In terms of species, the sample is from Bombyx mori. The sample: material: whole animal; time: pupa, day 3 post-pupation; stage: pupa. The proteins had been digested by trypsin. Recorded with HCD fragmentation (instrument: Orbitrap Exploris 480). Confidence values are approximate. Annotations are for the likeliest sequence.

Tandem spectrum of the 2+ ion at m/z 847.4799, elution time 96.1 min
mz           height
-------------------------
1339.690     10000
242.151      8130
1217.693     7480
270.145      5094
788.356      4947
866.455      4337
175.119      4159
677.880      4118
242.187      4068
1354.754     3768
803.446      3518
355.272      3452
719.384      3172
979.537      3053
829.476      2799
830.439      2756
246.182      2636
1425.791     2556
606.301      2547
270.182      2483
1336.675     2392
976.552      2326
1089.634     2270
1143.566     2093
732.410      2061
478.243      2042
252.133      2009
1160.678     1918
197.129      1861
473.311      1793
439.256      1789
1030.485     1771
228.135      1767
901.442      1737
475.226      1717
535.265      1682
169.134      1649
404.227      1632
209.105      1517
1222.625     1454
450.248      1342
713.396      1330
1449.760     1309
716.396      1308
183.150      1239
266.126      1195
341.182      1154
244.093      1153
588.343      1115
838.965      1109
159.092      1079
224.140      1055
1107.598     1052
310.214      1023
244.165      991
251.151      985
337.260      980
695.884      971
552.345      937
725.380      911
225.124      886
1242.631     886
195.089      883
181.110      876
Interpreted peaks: {"y1 +R": 175.119, "y4 +QGD": 475.226, "y7 +PTD": 788.356, "y8 +I": 901.442, "y9 +E": 1030.485, "y10 +L": 1143.566, "y11 +V": 1242.631, "y12 +P": 1339.690, "b2 +LK": 242.187, "b3 +I": 355.272, "b3-H2O": 337.260, "p-NH3^2": 838.965, "int(IPV)": 310.214, "int(PVLE)": 439.256, "int(PVLEI)": 552.345}
Candidates: {"LKIPVLEIPTDQGDR": "99%"}
Chemical formula: C75H128N20O24 | Monoisotopic mass: 1692.9410 Da | Bond coverage: 9 of 14 | Taxon: Bombyx mori | Order not shown by the fragments: L1-K2, P9-D11, Q12-D14